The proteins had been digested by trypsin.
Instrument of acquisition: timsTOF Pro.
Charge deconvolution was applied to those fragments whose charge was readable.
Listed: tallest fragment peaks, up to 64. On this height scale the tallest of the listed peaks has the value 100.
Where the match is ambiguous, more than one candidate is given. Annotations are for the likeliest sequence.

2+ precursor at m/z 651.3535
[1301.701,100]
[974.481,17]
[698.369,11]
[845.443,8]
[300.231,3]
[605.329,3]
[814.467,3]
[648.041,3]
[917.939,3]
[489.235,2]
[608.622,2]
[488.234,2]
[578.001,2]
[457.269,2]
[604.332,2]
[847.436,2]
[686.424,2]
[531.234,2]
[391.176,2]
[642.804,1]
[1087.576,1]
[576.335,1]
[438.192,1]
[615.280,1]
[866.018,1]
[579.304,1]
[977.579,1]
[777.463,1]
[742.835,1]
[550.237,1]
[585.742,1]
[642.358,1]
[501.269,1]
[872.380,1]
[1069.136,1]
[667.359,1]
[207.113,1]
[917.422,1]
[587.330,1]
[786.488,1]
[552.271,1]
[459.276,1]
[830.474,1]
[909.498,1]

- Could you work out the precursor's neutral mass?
  1300.692 Da; that is (m/z − 1.00728) times 2.

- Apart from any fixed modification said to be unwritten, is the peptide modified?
  Yes, modified as follows: hydroxyisobutyrylation on K1.

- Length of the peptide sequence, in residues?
  It contains 10 residues.

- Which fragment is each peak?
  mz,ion
1301.701,p+
974.481,y8+
698.369,y6+
845.443,y7+
300.231,a2+
814.467,b6+
488.234,y4+
457.269,b3+
604.332,b4+
391.176,y3+
1087.576,y9+
576.335,a4+

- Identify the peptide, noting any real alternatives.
  K(+86.04)IEFPLPDEK (90%)

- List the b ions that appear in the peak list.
  b3, b4 and b6.

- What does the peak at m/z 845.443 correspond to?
  For m/z 845.443, the assignment is y7+: the last 7 residues (FPLPDEK), charge 1+.

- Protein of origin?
  26S proteasome regulatory subunit 4 (Psmc1, P62192), residues 350 to 359.

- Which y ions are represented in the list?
  y3, y4, y6, y7, y8 and y9.